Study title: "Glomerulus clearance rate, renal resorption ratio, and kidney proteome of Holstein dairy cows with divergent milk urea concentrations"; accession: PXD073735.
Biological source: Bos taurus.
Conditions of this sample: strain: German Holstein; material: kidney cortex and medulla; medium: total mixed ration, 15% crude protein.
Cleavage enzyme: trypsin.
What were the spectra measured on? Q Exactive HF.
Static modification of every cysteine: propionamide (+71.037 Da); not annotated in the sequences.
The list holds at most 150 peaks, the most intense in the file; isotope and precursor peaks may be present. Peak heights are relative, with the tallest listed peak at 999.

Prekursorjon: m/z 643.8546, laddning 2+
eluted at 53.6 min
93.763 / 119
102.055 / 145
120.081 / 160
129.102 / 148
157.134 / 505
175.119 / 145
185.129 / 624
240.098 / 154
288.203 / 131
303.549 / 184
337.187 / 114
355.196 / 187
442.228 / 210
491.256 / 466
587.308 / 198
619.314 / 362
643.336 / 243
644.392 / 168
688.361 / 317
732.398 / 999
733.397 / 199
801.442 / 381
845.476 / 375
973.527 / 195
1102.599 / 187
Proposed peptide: ALEQILQSTAGR (very strong)
Mass error: -3.4 ppm
Share of listed intensity explained: 64%
Bonds covered: 7 of 11
Termini: one end was not made by the enzyme
Residues whose order the peaks leave open: A1-L2, S8-G11
Peak identities:
102.055  imm. E
157.134  a2
175.119  y1
185.129  b2
442.228  b4
491.256  y5
619.314  y6
732.398  y7
733.397  y7 13C
845.476  y8
973.527  y9
1102.599  y10